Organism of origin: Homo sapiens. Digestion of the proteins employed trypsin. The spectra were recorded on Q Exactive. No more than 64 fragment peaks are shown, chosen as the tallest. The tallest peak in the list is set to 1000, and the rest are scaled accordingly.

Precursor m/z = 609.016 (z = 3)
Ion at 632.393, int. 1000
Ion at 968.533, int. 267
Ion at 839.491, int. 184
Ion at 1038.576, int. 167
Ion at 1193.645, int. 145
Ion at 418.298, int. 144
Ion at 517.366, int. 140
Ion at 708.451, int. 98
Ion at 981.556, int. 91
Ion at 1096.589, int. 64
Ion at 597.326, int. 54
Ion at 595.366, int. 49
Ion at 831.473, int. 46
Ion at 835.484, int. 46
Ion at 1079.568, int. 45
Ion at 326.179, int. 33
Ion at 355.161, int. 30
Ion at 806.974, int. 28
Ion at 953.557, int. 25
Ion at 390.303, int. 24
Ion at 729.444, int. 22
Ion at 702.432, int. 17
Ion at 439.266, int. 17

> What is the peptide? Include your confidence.
1. [+304.2071]-LVDPQEMLRLLGH (confidence 0.99)

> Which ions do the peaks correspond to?
m/z 326.179: y3
m/z 355.161: int PQE
m/z 390.303: a1
m/z 418.298: b1
m/z 439.266: y4
m/z 517.366: b2
m/z 595.366: y5
m/z 597.326: y10 2+
m/z 632.393: b3
m/z 708.451: y6
m/z 729.444: b4
m/z 806.974: b11 2+
m/z 835.484: b12 2+
m/z 839.491: y7
m/z 968.533: y8
m/z 1079.568: y9-NH3
m/z 1096.589: y9
m/z 1193.645: y10

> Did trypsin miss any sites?
1 (after R9).

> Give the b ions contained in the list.
b1, b2, b3, b4, b11 and b12.

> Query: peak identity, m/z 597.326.
m/z 597.326 is identified as y10 2+, representing the last 10 residues (PQEMLRLLGH), charge 2+.

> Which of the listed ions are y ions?
y3, y4, y5, y6, y7, y8, y9 and y10.